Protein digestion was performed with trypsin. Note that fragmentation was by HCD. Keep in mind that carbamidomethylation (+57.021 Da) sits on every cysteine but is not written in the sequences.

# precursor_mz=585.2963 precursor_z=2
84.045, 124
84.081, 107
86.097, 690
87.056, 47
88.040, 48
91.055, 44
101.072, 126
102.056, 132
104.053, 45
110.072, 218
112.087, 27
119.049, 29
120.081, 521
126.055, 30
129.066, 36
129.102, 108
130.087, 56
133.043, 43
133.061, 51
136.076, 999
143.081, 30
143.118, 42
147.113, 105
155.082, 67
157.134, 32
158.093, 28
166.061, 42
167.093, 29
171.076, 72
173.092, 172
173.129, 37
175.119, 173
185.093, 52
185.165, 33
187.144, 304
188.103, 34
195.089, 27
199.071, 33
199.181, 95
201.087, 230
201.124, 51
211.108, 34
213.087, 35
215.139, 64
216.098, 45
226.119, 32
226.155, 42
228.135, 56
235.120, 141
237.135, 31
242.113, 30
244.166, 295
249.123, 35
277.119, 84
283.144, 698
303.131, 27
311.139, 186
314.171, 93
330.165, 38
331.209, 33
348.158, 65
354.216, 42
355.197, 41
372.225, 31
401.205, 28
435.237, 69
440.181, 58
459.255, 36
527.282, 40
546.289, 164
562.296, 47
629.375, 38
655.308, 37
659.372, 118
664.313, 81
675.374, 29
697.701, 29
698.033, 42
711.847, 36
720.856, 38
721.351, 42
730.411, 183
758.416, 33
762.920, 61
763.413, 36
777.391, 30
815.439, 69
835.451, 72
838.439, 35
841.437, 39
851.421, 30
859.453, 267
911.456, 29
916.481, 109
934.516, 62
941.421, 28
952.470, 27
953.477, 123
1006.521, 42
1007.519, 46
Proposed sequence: YFEALSSQPK
Estimated probability: 99%
Modifications: none
Formula: C54H80N12O17
Calculated mass: 1168.5764 Da
Explained intensity: 64%
Order not fixed by the main ion series: none
What each peak is:
84.05  E-H2O immonium
84.08  K-NH3 immonium
86.10  L/I immonium
101.07  Q immonium
102.06  E immonium
120.08  F immonium
129.10  y1-H2O
130.09  y1-NH3
136.08  Y immonium
147.11  y1
173.09  int(EA-CO)
173.13  int(LS-CO)
188.10  int(SQ-CO)
201.09  int(EA)
201.12  int(LS)
216.10  int(SQ)
226.12  int(QP)
226.16  y2-H2O
244.17  y2
249.12  int(FE-CO)
277.12  int(FE)
283.14  a2
303.13  int(SSQ)
311.14  b2
314.17  int(EAL)
348.16  int(FEA)
354.22  y3-H2O
355.20  y3-NH3
372.23  y3
401.21  int(EALS)
440.18  b3
459.26  y4
546.29  y5
659.37  y6
730.41  y7
841.44  y8-H2O
859.45  y8
1006.52  y9
1007.52  y9 isotope